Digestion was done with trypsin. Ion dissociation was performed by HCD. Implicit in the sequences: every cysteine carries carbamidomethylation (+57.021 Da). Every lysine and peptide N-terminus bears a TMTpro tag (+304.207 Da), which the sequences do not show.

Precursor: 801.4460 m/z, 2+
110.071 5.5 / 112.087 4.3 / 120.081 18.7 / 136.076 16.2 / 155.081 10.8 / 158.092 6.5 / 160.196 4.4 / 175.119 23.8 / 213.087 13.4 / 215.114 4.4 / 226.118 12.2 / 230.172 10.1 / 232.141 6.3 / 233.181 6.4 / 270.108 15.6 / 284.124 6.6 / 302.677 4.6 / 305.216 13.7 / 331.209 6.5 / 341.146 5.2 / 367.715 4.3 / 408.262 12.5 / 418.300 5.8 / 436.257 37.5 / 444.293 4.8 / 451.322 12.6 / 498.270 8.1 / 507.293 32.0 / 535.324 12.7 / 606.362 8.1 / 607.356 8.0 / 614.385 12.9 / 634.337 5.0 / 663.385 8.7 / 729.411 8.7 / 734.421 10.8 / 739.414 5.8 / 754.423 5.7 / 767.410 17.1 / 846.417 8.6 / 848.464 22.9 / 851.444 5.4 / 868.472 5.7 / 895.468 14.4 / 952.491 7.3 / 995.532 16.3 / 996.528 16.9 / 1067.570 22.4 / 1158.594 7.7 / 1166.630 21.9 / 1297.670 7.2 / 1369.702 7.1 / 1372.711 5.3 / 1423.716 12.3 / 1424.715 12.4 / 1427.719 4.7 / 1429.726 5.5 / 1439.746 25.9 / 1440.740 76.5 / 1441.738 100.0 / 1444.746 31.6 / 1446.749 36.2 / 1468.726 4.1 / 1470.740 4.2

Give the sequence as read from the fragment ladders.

Precursor (2+) at m/z 801.4460: neutral mass 1600.877 Da.

Beginning at water plus a proton (19.018), read the y ions from the C-terminus:
y1 175.119: +156.101 = R
y2 232.141: +57.022 = G
y3 331.209: +99.068 = V
y4 444.293: +113.084 = L/I
y5 607.356: +163.063 = Y
y6 754.423: +147.067 = F
y7 868.472: +114.049 = N
y? 996.528: +128.056 = a gap, perhaps Q, or A + G
y? 1067.570: +71.042 = A
y? 1166.630: +99.060 = V
Final y -> MH+: 435.25 = M with the terminal +304.21

Reading the b ions from the N-terminus, with a proton (1.007) as the start:
b1 436.257: +435.250 = M with the terminal +304.21
b2 535.324: +99.067 = V
b3 606.362: +71.038 = A
b4 663.385: +57.023 = G
b5 734.421: +71.036 = A
b6 848.464: +114.043 = N
b7 995.532: +147.068 = F
b8 1158.594: +163.062 = Y

Record: peptide MVAGANFYIVGR, matched; mass 1600.872 Da, calculated. Caveat: nothing in these steps tells L from I.

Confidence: 0.99
Fragment matches:
y1: 175.119
y2: 232.141
y3: 331.209
y4: 444.293
y5: 607.356
y6: 754.423
y7: 868.472
y9: 996.528
y10: 1067.570
y11: 1166.630
b1: 436.257
b2: 535.324
b3: 606.362
b4: 663.385
b5: 734.421
b6: 848.464
b7: 995.532
b8: 1158.594
y1-NH3: 158.092
y2-NH3: 215.114
y7-NH3: 851.444
a1: 408.262
immonium R-NH3: 112.087
immonium F: 120.081
immonium Y: 136.076
whole tag: 305.216